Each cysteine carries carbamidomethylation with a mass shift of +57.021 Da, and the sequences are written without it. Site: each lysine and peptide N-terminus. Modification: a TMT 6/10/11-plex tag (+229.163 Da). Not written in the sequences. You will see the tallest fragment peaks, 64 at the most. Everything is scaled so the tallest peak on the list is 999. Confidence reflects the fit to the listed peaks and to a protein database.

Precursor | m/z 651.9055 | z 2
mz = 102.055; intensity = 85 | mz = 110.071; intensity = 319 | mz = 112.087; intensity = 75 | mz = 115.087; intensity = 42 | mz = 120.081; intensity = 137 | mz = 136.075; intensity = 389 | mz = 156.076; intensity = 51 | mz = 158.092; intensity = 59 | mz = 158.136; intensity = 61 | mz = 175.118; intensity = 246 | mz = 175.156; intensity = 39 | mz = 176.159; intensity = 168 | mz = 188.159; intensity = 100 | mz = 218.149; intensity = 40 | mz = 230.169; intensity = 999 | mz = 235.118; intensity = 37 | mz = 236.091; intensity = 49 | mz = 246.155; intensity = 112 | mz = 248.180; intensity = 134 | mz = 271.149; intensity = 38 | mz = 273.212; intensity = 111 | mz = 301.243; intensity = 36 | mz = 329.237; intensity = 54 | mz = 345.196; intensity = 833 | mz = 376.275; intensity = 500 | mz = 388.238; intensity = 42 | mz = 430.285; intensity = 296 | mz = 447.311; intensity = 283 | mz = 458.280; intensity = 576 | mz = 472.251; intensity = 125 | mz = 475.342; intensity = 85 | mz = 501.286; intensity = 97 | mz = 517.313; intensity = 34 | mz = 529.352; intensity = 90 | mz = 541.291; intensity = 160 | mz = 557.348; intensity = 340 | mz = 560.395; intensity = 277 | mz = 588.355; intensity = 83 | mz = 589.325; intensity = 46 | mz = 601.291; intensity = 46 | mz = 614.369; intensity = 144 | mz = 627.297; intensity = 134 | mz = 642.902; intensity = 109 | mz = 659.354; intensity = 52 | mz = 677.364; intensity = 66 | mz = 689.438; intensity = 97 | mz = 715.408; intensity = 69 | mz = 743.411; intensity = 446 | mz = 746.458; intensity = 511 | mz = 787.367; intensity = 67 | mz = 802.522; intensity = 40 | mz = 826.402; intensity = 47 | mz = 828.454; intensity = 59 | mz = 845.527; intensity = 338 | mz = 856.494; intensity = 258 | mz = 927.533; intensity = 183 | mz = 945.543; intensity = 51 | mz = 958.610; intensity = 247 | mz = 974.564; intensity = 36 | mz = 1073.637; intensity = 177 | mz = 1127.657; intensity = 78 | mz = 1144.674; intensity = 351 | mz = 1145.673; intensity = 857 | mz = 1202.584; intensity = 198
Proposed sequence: DLVGELAK - weak; DIVGELAK - weak
The sequence fits with Ile and with Leu.
Fragment annotation (top candidate): [(230.169, "cleaved tag"), (345.196, "b1"), (458.280, "b2"), (746.458, "y5"), (376.275, "y1"), (743.411, "b5"), (557.348, "b3"), (845.527, "y6"), (430.285, "a2"), (447.311, "y2"), (560.395, "y3"), (856.494, "b6"), (958.610, "y7"), (927.533, "b7"), (614.369, "b4"), (642.902, "precursor-H2O^2"), (689.438, "y4"), (529.352, "a3"), (102.055, "immonium E")]

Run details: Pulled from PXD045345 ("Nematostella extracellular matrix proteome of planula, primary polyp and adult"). The material is from Nematostella vectensis. Sample details: material: decellularized mesoglea (extracellular matrix). Protease for the digest: trypsin. Spectra from Q Exactive.